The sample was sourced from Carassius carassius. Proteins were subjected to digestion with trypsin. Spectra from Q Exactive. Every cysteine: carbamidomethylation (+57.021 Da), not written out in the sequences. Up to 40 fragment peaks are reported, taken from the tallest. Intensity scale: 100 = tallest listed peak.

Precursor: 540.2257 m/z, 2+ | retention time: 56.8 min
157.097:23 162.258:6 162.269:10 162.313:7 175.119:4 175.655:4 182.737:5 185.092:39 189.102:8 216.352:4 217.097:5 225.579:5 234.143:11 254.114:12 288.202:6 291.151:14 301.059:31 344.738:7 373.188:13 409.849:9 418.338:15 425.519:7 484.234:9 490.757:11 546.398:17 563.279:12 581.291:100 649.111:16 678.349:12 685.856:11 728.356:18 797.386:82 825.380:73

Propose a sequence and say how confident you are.
SPS(ph)FPSYSK
Assignment confidence: 95%
Competing matches: none in contention

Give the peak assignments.
a2	157.10
b2	185.09
y2	234.14
b3-H3PO4	254.11
y5++	291.15
y4	484.23
y5-H2O	563.28
y5	581.29
y6	728.36
y7-H3PO4	797.39